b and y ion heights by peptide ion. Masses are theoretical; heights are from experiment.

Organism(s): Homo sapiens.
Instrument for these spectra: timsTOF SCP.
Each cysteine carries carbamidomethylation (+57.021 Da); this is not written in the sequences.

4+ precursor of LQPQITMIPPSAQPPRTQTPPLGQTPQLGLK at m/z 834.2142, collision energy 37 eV
430.302 30 y4
624.869 100 y12^2
655.414 61 y6
681.393 81 b6
812.433 55 b7
878.482 30 b16^2
925.518 49 b8
941.541 22 y9
1054.625 37 y10
1108.113 30 y21^2
1119.623 41 b10
1151.678 28 y11
1206.655 89 b11

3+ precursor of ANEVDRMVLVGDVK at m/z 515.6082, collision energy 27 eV
246.181 35 y2
315.130 67 b3
343.167 40 b6^2
361.208 42 y3
418.230 66 y4
517.298 51 y5
566.313 38 y10^2
615.847 90 y11^2
630.382 58 y6
680.369 91 y12^2
685.326 47 b6
729.451 100 y7
737.390 67 y13^2
816.367 55 b7
915.435 50 b8
1028.519 33 b9

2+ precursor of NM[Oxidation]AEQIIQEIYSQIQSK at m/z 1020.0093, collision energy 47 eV
262.086 28 b2
333.123 41 b3
362.203 75 y3
462.165 46 b4
475.287 53 y4
590.224 67 b5
603.346 99 y5
690.378 41 y6
703.308 57 b6
816.392 100 b7
853.441 87 y7
944.451 74 b8
966.525 44 y8
1073.493 63 b9
1095.568 66 y9
1186.577 27 b10
1223.627 21 y10
1336.711 9 y11